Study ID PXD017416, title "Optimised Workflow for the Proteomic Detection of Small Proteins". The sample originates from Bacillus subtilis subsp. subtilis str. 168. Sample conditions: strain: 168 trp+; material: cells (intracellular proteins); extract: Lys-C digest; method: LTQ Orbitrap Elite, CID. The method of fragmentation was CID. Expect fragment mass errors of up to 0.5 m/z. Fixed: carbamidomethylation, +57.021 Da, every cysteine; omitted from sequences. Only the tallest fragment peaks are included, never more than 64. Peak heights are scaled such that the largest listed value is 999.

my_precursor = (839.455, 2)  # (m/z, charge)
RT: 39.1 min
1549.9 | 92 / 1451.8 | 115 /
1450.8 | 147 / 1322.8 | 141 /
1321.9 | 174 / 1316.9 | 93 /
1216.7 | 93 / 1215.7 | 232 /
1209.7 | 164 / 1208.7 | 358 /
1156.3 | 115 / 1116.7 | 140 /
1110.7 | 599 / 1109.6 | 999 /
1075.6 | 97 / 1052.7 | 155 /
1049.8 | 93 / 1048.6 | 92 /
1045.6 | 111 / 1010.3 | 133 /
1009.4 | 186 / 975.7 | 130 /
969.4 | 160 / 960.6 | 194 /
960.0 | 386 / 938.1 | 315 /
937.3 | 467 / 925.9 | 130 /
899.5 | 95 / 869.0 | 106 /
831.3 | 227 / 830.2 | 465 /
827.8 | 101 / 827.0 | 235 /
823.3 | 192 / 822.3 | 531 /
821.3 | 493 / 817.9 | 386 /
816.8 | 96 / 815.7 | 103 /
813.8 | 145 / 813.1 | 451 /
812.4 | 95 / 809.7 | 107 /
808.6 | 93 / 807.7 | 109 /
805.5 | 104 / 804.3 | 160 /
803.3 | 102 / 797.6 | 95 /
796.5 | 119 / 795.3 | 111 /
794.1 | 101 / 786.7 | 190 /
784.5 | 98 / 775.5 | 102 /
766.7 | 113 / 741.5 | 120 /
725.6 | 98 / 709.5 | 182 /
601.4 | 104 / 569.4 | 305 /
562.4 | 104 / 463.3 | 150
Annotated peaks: 463.3 y4, 562.4 y5 +V, 709.5 y6 +F, 822.3 y7 +L, 937.3 y8 +D, 1052.7 y9 +D, 1109.6 y10 +G, 1208.7 y11 +V, 1321.9 y12 +L, 1450.8 y13 +Q(+0.98), 1549.9 y14 +V, 775.5 y14 2+, 569.4 b5, 741.5 b7 +GD, 969.4 b9 +DL, 1116.7 b10 +F, 1215.7 b11 +V, 1316.9 b12 +T, 766.7 b14 2+ or y14-H2O 2+, 830.2 p-H2O 2+, 823.3 y7 M+1, 1110.7 y10 M+1, 1209.7 y11 M+1, 1216.7 b11 M+1, 1322.8 y12 M+1, 1451.8 y13 M+1
Candidates, best first:
#1 KVQ(+0.98)LVGDDLFVTNTK (confidence 95%)
Elemental formula: C75H124N18O25; Explained intensity: 51%; Bonds covered: 12 of 14; Protein's organism: Bacillus subtilis; Precursor neutral mass: 1676.895 Da